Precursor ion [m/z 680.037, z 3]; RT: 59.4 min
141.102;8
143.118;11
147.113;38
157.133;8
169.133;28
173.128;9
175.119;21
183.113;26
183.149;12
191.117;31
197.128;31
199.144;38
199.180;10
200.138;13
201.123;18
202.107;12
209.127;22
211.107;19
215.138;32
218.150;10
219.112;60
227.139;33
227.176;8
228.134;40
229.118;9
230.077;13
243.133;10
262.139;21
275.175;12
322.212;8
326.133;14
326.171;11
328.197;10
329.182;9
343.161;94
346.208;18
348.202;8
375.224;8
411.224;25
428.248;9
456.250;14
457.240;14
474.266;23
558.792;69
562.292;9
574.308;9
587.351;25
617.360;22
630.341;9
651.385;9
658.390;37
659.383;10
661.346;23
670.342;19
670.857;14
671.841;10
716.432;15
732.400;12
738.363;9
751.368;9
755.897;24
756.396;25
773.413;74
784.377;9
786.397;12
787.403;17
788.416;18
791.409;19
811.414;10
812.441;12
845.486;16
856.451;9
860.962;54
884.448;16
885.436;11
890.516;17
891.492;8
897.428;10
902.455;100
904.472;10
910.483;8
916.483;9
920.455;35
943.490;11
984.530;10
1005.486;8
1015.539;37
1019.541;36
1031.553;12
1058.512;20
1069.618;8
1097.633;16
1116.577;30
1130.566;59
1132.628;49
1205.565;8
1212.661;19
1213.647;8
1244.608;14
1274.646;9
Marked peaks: 147.113 (y1), 617.360 (y6), 716.432 (y7), 845.486 (y8), 1031.553 (y10), 1274.646 (y12), 755.897 (y14++), 812.441 (y15++), 860.962 (y16++), 574.308 (y16+++), 910.483 (y17++), 219.112 (b2), 191.117 (a2), 756.396 (y14++ iso1)
Suggested sequence: FAVPLHVDKDAEVGSNLVK
Posterior probability: 90%
Mods: none | Monoisotopic mass: 2037.0895 Da | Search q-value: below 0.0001 | Organism: Mus musculus | Precursor neutral mass: 2037.089 Da | Residues the ladder does not order: F1-A2, H6-V7, D8-K9, D10-A11, G14-V18
Another precursor seems to contribute: LNDLEDALQQAK, charge 2, m/z 679.35; its peaks: 218.150 (y2), 228.134 (b2), 343.161 (b3), 346.208 (y3), 474.266 (y4), 587.351 (y5), 658.390 (y6), 773.413 (y7), 902.455 (y8), 1015.539 (y9), 1130.566 (y10), 1244.608 (y11)

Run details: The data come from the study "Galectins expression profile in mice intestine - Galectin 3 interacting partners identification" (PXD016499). The sample under study is from Mus musculus. Experimental condition: strain: C57BL/6; material: jejunum enterocytes. The peptides come from proteins digested with trypsin. How were the ions fragmented? By HCD.